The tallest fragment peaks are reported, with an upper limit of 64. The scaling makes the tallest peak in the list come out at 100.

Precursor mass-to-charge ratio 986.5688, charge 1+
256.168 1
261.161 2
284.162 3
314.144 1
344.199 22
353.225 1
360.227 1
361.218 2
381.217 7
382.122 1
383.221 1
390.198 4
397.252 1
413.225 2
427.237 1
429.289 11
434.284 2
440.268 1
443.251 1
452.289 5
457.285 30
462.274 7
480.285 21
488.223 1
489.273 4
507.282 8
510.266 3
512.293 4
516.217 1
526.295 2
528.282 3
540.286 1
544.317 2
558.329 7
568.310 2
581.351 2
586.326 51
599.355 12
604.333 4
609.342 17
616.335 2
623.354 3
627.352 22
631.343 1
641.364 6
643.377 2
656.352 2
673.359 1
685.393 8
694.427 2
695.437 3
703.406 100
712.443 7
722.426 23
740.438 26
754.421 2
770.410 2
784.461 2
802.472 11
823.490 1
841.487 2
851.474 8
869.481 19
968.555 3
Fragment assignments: 507.282 is y(4); 703.406 is y(6) +PV; 802.472 is y(7) +V; 284.162 is b(3) +PSV; 381.217 is b(4) +P; 480.285 is b(5) +V; 627.352 is b(6) +F; 740.438 is b(7) +L; 869.481 is b(8) +E; 489.273 is y(4)-H2O; 685.393 is y(6)-H2O; 784.461 is y(7)-H2O; 462.274 is b(5)-H2O; 609.342 is b(6)-H2O; 722.426 is b(7)-H2O; 851.474 is b(8)-H2O; 256.168 is a(3); 353.225 is a(4); 452.289 is a(5); 599.355 is a(6); 712.443 is a(7); 841.487 is a(8); 968.555 is parent-H2O; 261.161 is int(FL); 344.199 is int(PVF); 360.227 is int(VFL); 390.198 is int(FLE); 457.285 is int(PVFL); 586.326 is int(PVFLE)
Top candidate: PSVPVFLEV 99%
Modified residues: none
Formula: C48H75N9O13
Calculated mass: 985.5484 Da
Bond coverage: 7 of 8
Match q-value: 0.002
Species: Homo sapiens
Measured neutral mass: 985.562 Da

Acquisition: Source species: Homo sapiens. The sample: material: pancreatic islets; clinical group: non-diabetic donor; treatment: none (untreated); extract: HLA class I-bound peptides (W6/32 immunoprecipitation). No protease step here; the peptides were measured undigested. Recorded on timsTOF SCP.